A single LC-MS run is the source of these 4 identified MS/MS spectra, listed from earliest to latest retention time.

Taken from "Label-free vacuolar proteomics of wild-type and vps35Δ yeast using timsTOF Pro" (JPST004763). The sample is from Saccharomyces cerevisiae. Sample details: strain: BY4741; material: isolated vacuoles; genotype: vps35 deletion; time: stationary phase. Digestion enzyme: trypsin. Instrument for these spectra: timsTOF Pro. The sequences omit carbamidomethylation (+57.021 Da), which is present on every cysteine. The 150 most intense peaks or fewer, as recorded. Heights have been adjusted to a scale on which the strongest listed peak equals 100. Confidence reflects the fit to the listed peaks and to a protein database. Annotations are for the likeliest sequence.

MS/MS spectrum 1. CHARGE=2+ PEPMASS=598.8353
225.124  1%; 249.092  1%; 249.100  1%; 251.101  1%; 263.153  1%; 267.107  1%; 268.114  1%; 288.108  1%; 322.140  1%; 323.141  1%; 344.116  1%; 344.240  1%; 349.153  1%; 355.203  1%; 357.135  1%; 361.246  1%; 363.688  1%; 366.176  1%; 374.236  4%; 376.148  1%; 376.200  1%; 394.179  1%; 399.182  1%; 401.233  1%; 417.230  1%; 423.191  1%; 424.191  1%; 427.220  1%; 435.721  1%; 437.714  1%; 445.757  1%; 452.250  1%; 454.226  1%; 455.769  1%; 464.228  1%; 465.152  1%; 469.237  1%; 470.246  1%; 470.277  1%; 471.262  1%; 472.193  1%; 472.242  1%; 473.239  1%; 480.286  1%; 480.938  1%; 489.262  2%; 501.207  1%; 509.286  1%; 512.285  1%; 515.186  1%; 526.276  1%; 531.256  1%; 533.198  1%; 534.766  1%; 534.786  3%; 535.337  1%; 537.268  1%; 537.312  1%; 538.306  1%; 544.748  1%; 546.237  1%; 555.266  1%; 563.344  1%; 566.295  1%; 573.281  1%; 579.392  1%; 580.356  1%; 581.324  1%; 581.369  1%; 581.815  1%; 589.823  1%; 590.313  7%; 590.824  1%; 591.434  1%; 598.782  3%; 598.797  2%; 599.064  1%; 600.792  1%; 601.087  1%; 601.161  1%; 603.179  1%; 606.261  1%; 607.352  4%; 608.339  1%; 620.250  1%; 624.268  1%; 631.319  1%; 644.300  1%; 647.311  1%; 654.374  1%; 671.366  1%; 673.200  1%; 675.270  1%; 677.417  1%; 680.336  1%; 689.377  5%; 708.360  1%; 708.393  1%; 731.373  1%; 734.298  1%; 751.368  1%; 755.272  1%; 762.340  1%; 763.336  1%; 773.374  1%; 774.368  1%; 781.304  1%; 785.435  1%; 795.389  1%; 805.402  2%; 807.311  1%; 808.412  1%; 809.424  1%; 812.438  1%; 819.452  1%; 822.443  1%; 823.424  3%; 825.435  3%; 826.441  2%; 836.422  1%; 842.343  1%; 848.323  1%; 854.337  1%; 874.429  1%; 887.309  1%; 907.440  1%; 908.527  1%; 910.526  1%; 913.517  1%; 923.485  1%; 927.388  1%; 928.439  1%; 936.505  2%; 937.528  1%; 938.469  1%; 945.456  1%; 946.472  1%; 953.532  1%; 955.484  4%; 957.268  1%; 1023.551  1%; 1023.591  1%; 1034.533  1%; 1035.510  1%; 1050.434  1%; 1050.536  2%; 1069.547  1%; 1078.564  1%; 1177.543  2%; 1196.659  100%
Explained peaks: 366.176 = int. EHV | 374.236 = y3 | 469.237 = y8-H2O++ | 472.242 = y4-NH3 | 489.262 = y4 | 526.276 = y9-NH3++ | 534.786 = y9++ | 573.281 = y5-NH3 | 589.823 = prec-H2O++ | 590.313 = y5 | 607.352 = b5 | 671.366 = y6-H2O | 689.377 = y6 | 708.393 = b6 | 823.424 = b7 | 936.505 = b8 | 955.484 = y8 | 1050.536 = b9 | 1196.659 = prec
Ranking:
1. KIEHVTDLNK (firm)
Elemental formula: C52H89N15O17; Precursor error: -0.0 ppm; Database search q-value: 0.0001

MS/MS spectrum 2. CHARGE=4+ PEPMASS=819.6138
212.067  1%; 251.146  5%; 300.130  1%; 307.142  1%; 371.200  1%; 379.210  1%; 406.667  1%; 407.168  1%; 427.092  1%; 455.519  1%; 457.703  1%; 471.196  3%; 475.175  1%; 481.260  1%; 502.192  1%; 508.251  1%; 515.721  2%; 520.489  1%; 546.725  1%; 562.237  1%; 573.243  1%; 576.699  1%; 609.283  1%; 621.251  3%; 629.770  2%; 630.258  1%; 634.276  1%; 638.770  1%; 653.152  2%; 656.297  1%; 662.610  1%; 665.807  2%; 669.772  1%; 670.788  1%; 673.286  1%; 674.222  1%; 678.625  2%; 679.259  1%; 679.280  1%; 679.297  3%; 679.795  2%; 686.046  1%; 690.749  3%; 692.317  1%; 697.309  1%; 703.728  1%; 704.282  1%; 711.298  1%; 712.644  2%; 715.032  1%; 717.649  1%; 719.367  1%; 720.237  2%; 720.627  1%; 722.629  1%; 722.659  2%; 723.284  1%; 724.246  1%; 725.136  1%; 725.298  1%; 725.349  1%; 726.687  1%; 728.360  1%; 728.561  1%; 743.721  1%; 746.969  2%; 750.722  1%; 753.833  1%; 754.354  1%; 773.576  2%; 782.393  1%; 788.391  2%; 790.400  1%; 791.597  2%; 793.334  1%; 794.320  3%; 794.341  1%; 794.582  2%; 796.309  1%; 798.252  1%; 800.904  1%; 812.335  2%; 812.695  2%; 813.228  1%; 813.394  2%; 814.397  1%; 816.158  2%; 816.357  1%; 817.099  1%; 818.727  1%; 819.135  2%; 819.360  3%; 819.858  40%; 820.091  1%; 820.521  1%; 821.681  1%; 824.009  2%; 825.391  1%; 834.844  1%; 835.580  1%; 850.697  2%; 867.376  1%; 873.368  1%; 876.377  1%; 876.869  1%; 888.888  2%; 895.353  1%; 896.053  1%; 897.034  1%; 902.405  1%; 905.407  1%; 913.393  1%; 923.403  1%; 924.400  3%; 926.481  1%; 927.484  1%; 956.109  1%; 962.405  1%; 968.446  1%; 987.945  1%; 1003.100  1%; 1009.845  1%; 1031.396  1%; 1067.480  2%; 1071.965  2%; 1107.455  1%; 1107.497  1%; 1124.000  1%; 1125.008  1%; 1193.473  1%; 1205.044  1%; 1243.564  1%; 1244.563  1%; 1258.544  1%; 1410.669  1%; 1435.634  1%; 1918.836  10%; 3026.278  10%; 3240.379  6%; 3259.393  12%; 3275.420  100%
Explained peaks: 251.146 = b2 | 300.130 = int. ANN | 379.210 = b4 | 406.667 = b8++ | 407.168 = b8++ 13C | 471.196 = b9-H2O++ | 508.251 = b5 | 515.721 = b10++ | 621.251 = b12-NH3++ | 629.770 = b12++ | 670.788 = b13-NH3++ | 679.297 = b13++ | 679.795 = b13++ 13C | 697.309 = a7 | 725.298 = b7 | 753.833 = y14-H2O++ | 794.320 = b8-H2O | 812.335 = b8 | 813.394 = y7 | 814.397 = y7 13C | 821.681 = b24+++ | 850.697 = b25+++ | 867.376 = b17-H2O++ | 876.377 = b17++ | 888.888 = y16++ | 923.403 = y26+++ | 924.400 = y17++ | 926.481 = y8 | 927.484 = y8 13C | 1243.564 = y11 | 1244.563 = y11 13C | 1258.544 = b12 | 1918.836 = y18 | 3275.420 = prec
Ranking:
1. LHGAEGCSFANNVAAHDSGHDSDLSYESLSK (good)
Elemental formula: C136H203N41O52S; Precursor error: +1.2 ppm; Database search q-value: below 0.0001

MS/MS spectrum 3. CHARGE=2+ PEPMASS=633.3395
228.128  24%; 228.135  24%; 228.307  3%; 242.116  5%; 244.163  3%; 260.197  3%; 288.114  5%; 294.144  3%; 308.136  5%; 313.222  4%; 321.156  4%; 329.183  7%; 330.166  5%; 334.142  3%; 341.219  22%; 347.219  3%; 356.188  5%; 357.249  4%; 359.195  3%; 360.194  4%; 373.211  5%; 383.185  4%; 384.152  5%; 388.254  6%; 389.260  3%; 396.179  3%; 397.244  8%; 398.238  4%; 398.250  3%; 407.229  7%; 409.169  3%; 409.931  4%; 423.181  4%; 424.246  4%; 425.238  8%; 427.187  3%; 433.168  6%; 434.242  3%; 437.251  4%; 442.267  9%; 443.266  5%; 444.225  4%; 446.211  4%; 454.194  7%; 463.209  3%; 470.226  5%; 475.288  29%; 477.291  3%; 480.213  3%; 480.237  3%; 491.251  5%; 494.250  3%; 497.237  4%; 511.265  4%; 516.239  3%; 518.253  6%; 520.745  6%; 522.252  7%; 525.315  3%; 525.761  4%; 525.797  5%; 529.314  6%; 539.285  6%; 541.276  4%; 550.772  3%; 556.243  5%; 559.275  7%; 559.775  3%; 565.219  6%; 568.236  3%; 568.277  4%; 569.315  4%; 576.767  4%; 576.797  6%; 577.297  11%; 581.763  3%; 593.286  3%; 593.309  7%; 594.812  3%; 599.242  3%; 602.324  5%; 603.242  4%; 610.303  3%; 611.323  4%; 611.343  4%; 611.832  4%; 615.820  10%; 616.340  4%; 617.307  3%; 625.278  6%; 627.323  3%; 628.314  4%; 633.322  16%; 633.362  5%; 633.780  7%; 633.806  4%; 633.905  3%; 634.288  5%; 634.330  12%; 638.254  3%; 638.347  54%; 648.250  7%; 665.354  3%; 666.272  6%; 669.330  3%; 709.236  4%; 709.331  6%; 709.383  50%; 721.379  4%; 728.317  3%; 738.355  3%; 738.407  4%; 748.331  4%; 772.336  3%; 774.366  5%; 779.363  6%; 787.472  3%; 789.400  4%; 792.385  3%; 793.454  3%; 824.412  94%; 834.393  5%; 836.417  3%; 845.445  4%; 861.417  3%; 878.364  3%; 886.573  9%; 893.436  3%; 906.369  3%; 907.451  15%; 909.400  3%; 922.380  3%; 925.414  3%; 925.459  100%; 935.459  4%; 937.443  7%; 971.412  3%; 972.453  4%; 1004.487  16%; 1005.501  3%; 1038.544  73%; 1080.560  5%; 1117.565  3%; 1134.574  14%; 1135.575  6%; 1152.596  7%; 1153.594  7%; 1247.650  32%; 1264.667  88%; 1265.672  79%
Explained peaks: 228.135 = b2 | 260.197 = y2 | 313.222 = a3 | 329.183 = int. NLT | 330.166 = int. LTD | 341.219 = b3 | 388.254 = y3 | 389.260 = y3 13C | 424.246 = b4-H2O | 425.238 = b4-NH3 | 442.267 = b4 | 443.266 = b4 13C | 475.288 = y4 | 511.265 = y9-NH3++ | 539.285 = b5-H2O | 568.277 = y10-NH3++ | 576.797 = y10++ | 638.347 = y5 | 709.383 = y6 | 774.366 = b7-NH3 | 824.412 = y7 | 907.451 = y8-H2O | 925.459 = y8 | 1038.544 = y9 | 1134.574 = y10-H2O | 1135.575 = y10-H2O 13C | 1152.596 = y10 | 1153.594 = y10 13C | 1265.672 = prec
Ranking:
1. INLTDAYSQIK (firm)
Elemental formula: C56H92N14O19; Precursor error: -1.5 ppm; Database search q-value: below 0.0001

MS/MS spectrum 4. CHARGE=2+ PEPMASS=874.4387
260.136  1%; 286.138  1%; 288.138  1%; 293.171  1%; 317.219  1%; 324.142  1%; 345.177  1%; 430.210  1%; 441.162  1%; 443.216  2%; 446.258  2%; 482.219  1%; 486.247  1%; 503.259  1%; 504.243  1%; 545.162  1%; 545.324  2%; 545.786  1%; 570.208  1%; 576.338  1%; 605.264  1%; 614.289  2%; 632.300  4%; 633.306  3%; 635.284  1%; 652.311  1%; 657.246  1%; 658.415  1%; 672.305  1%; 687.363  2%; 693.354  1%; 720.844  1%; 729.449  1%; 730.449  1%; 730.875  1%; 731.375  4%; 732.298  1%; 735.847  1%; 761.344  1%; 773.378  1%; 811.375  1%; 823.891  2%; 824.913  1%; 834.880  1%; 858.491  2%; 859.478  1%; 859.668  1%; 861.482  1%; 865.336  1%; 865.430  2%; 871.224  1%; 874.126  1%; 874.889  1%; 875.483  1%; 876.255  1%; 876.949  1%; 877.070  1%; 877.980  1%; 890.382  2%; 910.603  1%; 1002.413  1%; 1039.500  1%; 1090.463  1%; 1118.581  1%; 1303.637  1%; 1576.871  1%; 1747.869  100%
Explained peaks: 260.136 = a2 | 288.138 = b2 | 317.219 = y3 | 446.258 = y4 | 503.259 = b4 | 545.324 = y5 | 614.289 = b5-H2O | 632.300 = b5 | 633.306 = b5 13C | 658.415 = y6 | 687.363 = y12++ | 729.449 = y7 | 730.875 = y13++ | 735.847 = b13-H2O++ | 761.344 = b6 | 858.491 = y8 | 865.430 = prec-H2O++ | 890.382 = b7 | 1002.413 = b8-NH3 | 1090.463 = b9 | 1747.869 = prec
Ranking:
1. TWSKEEEEALVEGLK (good)
Elemental formula: C77H122N18O28; Precursor error: -2.7 ppm; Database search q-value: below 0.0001